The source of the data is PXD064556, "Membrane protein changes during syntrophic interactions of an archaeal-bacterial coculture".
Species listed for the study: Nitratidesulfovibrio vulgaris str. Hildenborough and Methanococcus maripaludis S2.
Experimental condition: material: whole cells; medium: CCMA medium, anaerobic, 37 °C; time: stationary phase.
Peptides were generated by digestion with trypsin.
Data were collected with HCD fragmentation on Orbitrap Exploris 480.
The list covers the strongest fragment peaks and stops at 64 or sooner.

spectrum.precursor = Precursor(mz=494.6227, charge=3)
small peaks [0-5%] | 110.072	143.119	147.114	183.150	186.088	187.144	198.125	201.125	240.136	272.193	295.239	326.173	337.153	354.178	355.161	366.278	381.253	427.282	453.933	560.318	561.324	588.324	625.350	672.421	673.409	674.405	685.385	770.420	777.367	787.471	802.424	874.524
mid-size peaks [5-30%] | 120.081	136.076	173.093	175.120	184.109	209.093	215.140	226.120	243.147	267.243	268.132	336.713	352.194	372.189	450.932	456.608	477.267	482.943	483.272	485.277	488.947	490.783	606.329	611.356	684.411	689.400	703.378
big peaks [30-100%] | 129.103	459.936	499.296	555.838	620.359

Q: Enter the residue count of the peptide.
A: 12 residues long.

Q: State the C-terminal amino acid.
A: That is arginine (R).

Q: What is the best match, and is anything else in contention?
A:
#1 NKELPLDEVLRR, probability 99%

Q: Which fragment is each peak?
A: {"y10++": 620.359, "y9++": 555.838, "y8++": 499.296, "p-NH3+++": 488.947, "y5++": 336.713, "y10-H2O++": 611.356, "y1": 175.120, "b2-NH3": 226.120, "y11+++": 456.608, "y8-NH3++": 490.783, "b3": 372.189, "y11++": 684.411, "b2": 243.147, "b4": 485.277, "b3-NH3": 355.161, "PLD internal": 326.173, "y6-NH3": 770.420, "y4++": 272.193, "y5": 672.421, "y3-NH3": 427.282, "b3-H2O": 354.178}